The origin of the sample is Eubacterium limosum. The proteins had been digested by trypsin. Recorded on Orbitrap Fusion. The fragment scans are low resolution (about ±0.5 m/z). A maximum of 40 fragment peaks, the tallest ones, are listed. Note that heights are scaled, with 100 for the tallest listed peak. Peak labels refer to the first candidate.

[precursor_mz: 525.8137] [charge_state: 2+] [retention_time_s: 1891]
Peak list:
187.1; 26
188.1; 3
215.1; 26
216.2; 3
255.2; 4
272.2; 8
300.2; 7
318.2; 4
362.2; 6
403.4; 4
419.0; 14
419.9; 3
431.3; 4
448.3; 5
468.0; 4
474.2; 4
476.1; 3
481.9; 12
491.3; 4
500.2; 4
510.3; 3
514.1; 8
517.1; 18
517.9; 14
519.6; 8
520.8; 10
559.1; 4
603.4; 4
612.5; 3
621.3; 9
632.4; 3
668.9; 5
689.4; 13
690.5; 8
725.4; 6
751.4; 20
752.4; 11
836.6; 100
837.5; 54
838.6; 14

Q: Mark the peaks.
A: 187.1 a2, 215.1 b2, 362.2 b3, 419.0 y8^2 or b4, 431.3 y4-17, 448.3 y4, 517.1 p-18^2, 603.4 b6, 632.4 y6, 689.4 y7, 836.6 y8, 837.5 y8 M+1

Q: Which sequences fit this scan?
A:
1) TIFGLASLTK (0.99)

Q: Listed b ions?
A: b2, b3 and b6.

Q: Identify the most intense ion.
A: mz=836.6; ion=y8; description=the last 8 residues (FGLASLTK), charge 1+

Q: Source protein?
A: Serine hydrolase (PTZ04_14470, A0ABT5URG8), residues 55 to 64; the same sequence is also encoded elsewhere (other genes: 2).

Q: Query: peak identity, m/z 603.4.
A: You are looking at b6 at m/z 603.4, which corresponds to the first 6 residues (TIFGLA), charge 1+.